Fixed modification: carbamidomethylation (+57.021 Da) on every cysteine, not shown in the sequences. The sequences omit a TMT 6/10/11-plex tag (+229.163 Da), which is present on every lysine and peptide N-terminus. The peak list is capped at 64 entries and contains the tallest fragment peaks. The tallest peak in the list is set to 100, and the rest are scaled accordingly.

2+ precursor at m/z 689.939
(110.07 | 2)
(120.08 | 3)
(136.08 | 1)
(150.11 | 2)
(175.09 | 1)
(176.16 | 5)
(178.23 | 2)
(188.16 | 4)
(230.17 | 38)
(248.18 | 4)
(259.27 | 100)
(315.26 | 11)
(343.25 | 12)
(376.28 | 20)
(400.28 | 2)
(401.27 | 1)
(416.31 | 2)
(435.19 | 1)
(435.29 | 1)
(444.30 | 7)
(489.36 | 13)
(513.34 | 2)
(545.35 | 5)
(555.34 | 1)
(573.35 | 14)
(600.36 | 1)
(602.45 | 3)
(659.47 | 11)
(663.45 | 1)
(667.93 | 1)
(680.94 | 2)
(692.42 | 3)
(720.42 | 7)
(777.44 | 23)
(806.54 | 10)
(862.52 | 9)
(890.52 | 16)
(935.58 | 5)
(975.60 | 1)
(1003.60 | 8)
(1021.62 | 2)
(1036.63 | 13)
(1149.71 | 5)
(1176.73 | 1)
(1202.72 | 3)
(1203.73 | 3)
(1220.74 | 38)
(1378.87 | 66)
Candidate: LTEFGIIK
Reliability: 99%
Competing matches: -
Mods: only the fixed ones
Explained intensity: 62%
Bonds covered: 7 of 7
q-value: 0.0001
Protein match: Acetate kinase (ackA, P37877)
Position in protein: 71-78
Residues the ladder does not order: none
Marked peaks: 376.28: y1, 489.36: y2, 602.45: y3, 659.47: y4, 806.54: y5, 935.58: y6, 1036.63: y7, 343.25: b1, 444.30: b2, 573.35: b3, 720.42: b4, 777.44: b5, 890.52: b6, 1003.60: b7, 555.34: b3-18, 315.26: a1, 416.31: a2, 545.35: a3, 692.42: a4, 862.52: a6, 975.60: a7, 680.94: precursor-18^2, 1378.87: precursor, 435.19: int. TEFG, 120.08: immonium F, 230.17: whole tag

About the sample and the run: The sample comes from Bacillus subtilis PY79. Recorded for this sample: strain: PY79; material: mature spores; extract: high pH reversed-phase peptide fraction; fraction: 6. Proteolysis was carried out with trypsin. Mass spectrometer used: Orbitrap Fusion.